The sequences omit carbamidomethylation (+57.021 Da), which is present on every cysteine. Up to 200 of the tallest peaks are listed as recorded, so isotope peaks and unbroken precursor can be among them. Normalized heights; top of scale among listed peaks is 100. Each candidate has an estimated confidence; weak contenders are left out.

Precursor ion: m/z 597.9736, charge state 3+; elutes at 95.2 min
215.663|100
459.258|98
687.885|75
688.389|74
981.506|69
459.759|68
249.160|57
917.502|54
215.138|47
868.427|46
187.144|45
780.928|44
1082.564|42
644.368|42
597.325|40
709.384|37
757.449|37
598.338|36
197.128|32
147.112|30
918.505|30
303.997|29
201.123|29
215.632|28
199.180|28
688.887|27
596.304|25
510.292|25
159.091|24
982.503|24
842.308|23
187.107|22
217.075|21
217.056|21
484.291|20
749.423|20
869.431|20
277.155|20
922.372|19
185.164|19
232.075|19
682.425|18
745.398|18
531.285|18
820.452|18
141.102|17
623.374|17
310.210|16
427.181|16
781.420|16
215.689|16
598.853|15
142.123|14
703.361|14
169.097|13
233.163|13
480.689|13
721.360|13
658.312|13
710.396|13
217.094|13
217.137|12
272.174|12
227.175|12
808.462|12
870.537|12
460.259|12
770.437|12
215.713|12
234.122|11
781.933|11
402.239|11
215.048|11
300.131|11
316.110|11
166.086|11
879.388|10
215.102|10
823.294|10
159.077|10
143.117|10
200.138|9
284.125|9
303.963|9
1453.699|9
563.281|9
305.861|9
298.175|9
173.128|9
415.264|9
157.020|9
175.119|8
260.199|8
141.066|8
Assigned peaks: 175.119 y1+, 402.239 y3+, 531.285 y4+, 644.368 y5+, 757.449 y6+, 870.537 y7+, 745.398 y14++, 780.928 y15++, 232.075 b2+, 823.294 b9+, 922.372 b10+
Proposed sequence: ACADPAAGSVILLENLR and a sodium ion in place of a proton (+21.982 Da), position not fixed by the fragments
Match confidence: 40%
Other possibilities: something unlisted (confidence 60%)
Observed mass: 1790.899 Da

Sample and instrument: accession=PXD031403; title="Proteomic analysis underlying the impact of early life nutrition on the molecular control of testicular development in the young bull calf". organism=Bos taurus. The protease here was trypsin. The spectra come from Q Exactive, and fragmentation was by HCD.